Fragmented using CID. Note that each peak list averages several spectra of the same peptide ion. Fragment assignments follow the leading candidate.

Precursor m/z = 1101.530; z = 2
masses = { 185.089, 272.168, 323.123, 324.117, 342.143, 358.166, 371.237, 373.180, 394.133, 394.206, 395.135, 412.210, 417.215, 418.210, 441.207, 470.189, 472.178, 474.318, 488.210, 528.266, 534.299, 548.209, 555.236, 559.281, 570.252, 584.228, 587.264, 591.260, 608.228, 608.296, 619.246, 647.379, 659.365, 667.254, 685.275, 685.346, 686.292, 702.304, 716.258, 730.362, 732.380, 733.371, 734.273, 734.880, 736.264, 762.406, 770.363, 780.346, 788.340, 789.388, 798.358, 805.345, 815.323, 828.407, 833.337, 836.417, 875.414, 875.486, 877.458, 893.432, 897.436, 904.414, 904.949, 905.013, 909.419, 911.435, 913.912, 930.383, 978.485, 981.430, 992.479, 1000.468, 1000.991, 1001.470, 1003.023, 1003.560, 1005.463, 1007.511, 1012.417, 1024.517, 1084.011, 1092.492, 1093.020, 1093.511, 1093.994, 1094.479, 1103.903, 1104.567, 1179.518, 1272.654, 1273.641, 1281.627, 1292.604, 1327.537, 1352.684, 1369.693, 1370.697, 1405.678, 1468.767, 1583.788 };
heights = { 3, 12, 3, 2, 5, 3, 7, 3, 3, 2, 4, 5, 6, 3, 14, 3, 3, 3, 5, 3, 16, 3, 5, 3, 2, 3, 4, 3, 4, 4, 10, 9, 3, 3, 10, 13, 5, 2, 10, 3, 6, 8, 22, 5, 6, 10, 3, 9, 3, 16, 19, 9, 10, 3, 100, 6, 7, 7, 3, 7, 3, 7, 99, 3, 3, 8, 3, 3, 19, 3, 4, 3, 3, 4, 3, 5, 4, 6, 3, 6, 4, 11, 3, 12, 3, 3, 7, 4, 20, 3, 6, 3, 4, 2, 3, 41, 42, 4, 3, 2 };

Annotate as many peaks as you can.
272.17 -> y2 | 371.24 -> y3 | 373.18 -> internal FPGA | 394.13 -> b3 | 534.30 -> y4 | 548.21 -> b5 | 591.26 -> a6 | 608.30 -> internal PGPDQI | 619.25 -> b6 | 647.38 -> y5 | 685.35 -> y12^2 | 716.26 -> b7-H2O | 734.27 -> b7 | 734.88 -> y13^2 | 762.41 -> y6 | 805.35 -> a8 | 815.32 -> b8-H2O | 833.34 -> b8 | 875.49 -> y7 | 904.95 -> y17^2 | 930.38 -> b9 | 978.49 -> y18^2 | 1003.56 -> y8 | 1093.02 -> precursor-NH3^2 | 1272.65 -> y11 | 1327.54 -> b13 | 1352.68 -> y12-NH3 | 1369.69 -> y12 | 1370.70 -> y12 isotope | 1468.77 -> y13 | 1583.79 -> y14

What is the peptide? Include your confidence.
DMFPGADVPGPDQIDIYVPR
Conf.: 0.99

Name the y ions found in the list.
y2, y3, y4, y5, y6, y7, y8, y11, y12, y13, y14, y17 and y18.